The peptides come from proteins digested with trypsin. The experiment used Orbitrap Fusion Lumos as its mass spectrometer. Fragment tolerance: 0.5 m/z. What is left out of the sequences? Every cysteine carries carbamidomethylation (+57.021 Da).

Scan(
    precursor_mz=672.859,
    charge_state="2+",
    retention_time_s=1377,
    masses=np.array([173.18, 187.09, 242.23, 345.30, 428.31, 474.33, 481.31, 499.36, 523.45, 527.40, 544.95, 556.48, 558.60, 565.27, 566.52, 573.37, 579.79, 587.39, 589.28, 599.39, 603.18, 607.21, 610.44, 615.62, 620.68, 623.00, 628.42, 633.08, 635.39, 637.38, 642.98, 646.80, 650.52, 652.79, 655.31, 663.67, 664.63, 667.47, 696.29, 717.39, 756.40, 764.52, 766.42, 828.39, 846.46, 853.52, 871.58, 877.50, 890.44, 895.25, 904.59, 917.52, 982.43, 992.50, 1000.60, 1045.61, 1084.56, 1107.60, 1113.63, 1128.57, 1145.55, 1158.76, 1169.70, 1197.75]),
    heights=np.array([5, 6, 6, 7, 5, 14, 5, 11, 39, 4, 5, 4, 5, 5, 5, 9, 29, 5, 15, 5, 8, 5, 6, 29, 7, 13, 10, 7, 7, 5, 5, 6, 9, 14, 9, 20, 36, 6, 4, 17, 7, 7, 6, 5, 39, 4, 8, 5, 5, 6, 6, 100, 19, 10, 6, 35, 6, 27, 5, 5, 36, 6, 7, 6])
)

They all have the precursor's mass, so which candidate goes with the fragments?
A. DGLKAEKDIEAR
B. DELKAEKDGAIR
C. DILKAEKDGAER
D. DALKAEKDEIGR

Choice D (DALKAEKDEIGR).

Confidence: confident, 99%
Identified fragments: 345.30: y3; 474.33: y4; 589.28: y5; 717.39: y6; 846.46: y7; 917.52: y8; 1045.61: y9; 523.45: y9++; 1158.76: y10; 579.79: y10++; 615.62: y11++; 187.09: b2; 428.31: b4; 499.36: b5; 628.42: b6; 756.40: b7; 871.58: b8; 1000.60: b9; 1113.63: b10; 828.39: y7-H2O; 481.31: b5-H2O; 610.44: b6-H2O; 853.52: b8-H2O; 982.43: b9-H2O; 663.67: prec-H2O++